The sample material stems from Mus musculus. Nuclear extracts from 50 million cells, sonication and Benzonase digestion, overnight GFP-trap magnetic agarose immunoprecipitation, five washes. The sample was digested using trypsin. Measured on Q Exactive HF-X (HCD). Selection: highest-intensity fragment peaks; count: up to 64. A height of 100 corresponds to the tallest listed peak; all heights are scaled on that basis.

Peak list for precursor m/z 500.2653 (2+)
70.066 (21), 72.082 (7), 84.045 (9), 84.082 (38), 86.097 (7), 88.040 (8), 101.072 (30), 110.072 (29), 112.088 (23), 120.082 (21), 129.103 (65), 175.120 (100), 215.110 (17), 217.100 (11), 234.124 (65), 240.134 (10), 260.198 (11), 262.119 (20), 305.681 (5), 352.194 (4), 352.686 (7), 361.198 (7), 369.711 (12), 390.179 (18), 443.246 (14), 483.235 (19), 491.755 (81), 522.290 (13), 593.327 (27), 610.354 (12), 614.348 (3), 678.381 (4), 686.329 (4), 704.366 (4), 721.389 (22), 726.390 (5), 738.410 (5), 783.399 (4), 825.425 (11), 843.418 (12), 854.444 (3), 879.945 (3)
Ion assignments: 84.045 = immonium Q-NH3 | 101.072 = immonium Q | 110.072 = immonium H | 112.088 = immonium R-NH3 | 120.082 = immonium F | 175.120 = y(1) | 234.124 = a(2) | 262.119 = b(2) | 305.681 = y(5)²⁺ | 361.198 = y(6)-NH3²⁺ | 369.711 = y(6)²⁺ | 390.179 = b(3) | 443.246 = y(7)²⁺ | 491.755 = prec-NH3²⁺ | 522.290 = y(4)-NH3 | 593.327 = y(5)-NH3 | 610.354 = y(5) | 721.389 = y(6)-NH3 | 738.410 = y(6)
Likeliest peptide: NFQAAHRR (0.95)
Monoisotopic mass: 998.5158 Da
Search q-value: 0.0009
Species: Mus musculus
Observed mass: 998.516 Da